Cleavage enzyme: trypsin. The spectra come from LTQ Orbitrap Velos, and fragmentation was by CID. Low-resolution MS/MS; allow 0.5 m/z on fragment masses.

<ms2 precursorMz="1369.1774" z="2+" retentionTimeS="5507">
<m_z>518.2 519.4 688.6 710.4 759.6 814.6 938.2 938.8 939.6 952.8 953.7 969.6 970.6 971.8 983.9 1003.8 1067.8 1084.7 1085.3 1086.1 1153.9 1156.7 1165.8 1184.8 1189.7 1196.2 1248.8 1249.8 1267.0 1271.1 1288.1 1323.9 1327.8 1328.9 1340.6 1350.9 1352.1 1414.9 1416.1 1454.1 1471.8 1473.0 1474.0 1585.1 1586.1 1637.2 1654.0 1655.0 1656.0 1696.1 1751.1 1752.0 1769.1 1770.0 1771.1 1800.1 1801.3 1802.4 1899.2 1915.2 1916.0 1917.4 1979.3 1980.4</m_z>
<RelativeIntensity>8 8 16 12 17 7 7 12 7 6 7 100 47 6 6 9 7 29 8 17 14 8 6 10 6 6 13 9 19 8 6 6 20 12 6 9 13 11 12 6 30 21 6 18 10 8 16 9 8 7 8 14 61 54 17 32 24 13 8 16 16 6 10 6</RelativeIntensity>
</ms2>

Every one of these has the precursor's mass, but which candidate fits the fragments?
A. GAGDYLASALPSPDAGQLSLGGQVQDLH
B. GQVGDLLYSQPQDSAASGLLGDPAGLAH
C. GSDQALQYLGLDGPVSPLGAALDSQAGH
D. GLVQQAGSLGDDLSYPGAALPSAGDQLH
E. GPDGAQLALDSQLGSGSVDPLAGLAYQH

Answer: E

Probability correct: 99%
Ion assignments: 688.6 y6; 759.6 y7; 969.6 y9; 1084.7 y10; 1271.1 y12; 1327.8 y13; 1414.9 y14; 1471.8 y15; 1585.1 y16; 1800.1 y18; 1915.2 y19; 710.4 b8; 938.8 b10; 1153.9 b12; 1267.0 b13; 1323.9 b14; 1654.0 b18; 1769.1 b19; 1979.3 b21; 952.8 y9-NH3; 1067.8 y10-NH3; 1165.8 y11-H2O; 1454.1 y15-H2O; 1696.1 y17-NH3; 1248.8 b13-H2O; 1637.2 b18-NH3; 1751.1 b19-H2O; 1752.0 b19-NH3; 939.6 b10 isotope; 970.6 y9 isotope; 1328.9 y13 isotope; 1586.1 y16 isotope; 1655.0 b18 isotope; 1770.0 b19 isotope; 1801.3 y18 isotope; 1980.4 b21 isotope